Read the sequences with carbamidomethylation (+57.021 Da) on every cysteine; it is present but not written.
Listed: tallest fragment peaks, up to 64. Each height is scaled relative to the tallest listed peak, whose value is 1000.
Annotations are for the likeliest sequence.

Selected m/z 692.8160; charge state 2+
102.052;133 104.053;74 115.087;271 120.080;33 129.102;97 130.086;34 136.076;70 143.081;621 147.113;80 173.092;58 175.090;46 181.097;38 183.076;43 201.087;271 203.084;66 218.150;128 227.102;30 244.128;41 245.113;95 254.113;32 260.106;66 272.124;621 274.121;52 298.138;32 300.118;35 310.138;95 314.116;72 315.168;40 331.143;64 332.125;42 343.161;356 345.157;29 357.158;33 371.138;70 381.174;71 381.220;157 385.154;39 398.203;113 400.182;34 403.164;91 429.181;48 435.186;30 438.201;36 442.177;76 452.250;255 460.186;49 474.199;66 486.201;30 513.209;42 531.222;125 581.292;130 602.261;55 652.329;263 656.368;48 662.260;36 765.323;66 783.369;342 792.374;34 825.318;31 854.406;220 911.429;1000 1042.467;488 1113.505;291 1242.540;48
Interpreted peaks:
911.429,y9
143.081,b2
272.124,b3
1042.467,y10
343.161,b4
783.369,y7
1113.505,y11
201.087,int(AE)
115.087,a2
652.329,y6
452.250,y4
854.406,y8
581.292,y5
218.150,y2
531.222,b6
129.102,y1-H2O
403.164,int(AEAM)
147.113,y1
104.053,immonium M
314.116,int(EAM-H2O)
136.076,immonium Y
260.106,int(AMG)
203.084,int(AM)
474.199,b5
331.143,int(AMGA)
173.092,int(AE-CO)
602.261,b7
274.121,int(AMA)
1242.540,y12
175.090,int(AM-CO)
183.076,int(AE-H2O)
332.125,int(EAM)
513.209,b6-H2O
244.128,a3
315.168,a4
130.086,y1-NH3
254.113,b3-H2O
435.186,int(AEAY)
Proposed sequence: AAEAMGAMAEAYAK (prob. 0.99)
PTMs: none
Chemical formula: C58H93N15O20S2
Calculated mass: 1383.6163 Da
Mass error: +0.8 ppm
Cleavages seen: 11 of 13
Species: Sordaria macrospora
Neutral mass: 1383.617 Da
Residues the ladder does not order: A11-Y12

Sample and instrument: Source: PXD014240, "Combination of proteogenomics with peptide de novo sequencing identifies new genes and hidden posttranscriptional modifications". Sample species: Sordaria macrospora. Sample conditions: strain: R19027 (wild type); genotype: wild type; genome: PRJNA391581; material: mycelium; time: 7 days; medium: BMM liquid medium; method: trypsin digestion, pH 8. Protease used: trypsin.